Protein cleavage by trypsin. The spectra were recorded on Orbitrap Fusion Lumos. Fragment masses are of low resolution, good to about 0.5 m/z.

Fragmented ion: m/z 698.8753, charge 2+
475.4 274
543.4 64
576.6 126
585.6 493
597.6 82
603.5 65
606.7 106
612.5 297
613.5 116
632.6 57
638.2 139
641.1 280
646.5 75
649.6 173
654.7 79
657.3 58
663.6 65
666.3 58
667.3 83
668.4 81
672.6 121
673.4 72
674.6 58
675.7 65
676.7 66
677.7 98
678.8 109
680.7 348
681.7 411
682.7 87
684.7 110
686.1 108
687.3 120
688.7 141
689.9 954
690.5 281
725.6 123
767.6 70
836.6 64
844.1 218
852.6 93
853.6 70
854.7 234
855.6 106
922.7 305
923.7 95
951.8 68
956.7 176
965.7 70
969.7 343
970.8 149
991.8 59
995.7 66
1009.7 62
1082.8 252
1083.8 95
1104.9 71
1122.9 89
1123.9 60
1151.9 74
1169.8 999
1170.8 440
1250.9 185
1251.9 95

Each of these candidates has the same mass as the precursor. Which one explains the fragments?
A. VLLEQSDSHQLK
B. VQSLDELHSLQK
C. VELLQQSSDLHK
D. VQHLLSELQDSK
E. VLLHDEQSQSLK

The answer is B. Ion types: b and y; matched: 4 for A, 15 for B, 3 for C, 5 for D and 5 for E.

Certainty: 0.99
Fragment ions: 1169.8 -> y10+; 689.9 -> p-H2O++; 585.6 -> y10++; 1170.8 -> y10+ M+1; 969.7 -> y8+; 922.7 -> b8+; 612.5 -> y5+; 475.4 -> y4+; 1082.8 -> y9+; 854.7 -> y7+; 1250.9 -> b11+; 649.6 -> y11++; 970.8 -> y8+ M+1; 725.6 -> y6+; 672.6 -> b6+; 613.5 -> y5+ M+1; 855.6 -> y7+ M+1; 1083.8 -> y9+ M+1; 923.7 -> b8+ M+1; 1251.9 -> b11+ M+1; 1122.9 -> b10+; 1151.9 -> y10-H2O+; 1104.9 -> b10-H2O+; 767.6 -> b7-H2O+; 951.8 -> y8-H2O+; 543.4 -> b5+; 836.6 -> y7-H2O+; 1009.7 -> b9+; 1123.9 -> b10+ M+1; 991.8 -> b9-H2O+